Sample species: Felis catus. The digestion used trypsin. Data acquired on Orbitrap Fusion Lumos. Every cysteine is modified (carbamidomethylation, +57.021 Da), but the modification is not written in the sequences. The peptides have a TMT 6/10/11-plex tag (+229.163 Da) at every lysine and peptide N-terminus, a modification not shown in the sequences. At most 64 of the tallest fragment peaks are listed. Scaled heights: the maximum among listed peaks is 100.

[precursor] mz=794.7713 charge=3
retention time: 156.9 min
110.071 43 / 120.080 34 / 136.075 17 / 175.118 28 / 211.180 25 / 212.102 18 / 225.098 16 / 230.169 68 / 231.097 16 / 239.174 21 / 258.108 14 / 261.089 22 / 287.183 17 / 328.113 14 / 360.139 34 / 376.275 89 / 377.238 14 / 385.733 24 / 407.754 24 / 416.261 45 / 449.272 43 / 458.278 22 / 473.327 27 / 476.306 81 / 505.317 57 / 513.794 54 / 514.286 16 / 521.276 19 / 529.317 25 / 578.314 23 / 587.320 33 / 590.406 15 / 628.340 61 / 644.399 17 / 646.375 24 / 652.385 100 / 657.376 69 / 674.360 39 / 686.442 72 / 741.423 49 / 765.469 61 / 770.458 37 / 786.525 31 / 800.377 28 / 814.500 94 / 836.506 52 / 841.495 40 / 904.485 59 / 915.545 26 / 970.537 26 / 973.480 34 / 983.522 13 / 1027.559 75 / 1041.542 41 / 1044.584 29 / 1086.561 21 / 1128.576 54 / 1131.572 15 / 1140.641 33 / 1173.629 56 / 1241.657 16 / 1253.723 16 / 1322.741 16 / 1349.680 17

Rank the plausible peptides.
FVPIQTEEMELAIFEK
Est. probability: 99%

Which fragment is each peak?
376.275	y1
505.317	y2
652.385	y3
765.469	y4
836.506	y5
377.238	b1
476.306	b2
686.442	b4
814.500	b5
915.545	b6
1044.584	b7
1173.629	b8
1027.559	b7-NH3
360.139	internal TEE
120.080	imm(F)
230.169	cleaved tag

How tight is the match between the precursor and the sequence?
The calculated m/z equals 794.7725; accordingly, the error equals -1.6 ppm.

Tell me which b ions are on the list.
b1, b2, b4, b5, b6, b7 and b8.

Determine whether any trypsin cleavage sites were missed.
Zero missed sites.